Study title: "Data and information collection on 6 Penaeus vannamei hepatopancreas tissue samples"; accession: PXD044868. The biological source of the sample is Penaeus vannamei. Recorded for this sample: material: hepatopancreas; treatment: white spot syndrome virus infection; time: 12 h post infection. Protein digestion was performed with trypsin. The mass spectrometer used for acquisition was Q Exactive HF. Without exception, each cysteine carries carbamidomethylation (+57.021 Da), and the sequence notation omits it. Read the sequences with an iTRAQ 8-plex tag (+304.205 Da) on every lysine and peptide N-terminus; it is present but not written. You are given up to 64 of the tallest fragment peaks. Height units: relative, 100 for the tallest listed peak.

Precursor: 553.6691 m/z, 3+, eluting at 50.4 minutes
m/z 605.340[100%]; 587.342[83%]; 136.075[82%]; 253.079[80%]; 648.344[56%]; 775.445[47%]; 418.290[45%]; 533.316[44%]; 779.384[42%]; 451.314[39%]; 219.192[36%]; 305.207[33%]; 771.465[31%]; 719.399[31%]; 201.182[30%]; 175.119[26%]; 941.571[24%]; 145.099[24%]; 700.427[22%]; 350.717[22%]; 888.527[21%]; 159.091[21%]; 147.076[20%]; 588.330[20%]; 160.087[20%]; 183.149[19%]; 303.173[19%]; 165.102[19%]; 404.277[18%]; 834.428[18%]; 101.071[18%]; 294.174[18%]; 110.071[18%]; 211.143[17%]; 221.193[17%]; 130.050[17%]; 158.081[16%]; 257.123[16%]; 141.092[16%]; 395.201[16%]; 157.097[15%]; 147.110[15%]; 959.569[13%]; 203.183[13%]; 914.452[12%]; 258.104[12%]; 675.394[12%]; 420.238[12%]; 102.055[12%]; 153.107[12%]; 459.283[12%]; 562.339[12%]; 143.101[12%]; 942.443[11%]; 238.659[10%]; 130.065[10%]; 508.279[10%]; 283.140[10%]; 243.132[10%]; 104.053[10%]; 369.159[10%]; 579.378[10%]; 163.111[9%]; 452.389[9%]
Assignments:
- 175.12: y1
- 395.20: y3
- 508.28: y4
- 605.34: y5
- 303.17: y5^2
- 775.45: y7
- 888.53: y8
- 959.57: y9
- 459.28: b2
- 587.34: b3
- 700.43: b4
- 771.47: b5
- 941.57: b7
- 101.07: immonium Q
- 136.08: immonium Y
First choice: PGQIALGIPLYGR
Posterior probability: 0.99
Modifications: only the fixed ones
Theoretical neutral mass: 1657.9822 Da
Backbone bonds with an ion: 10 of 12
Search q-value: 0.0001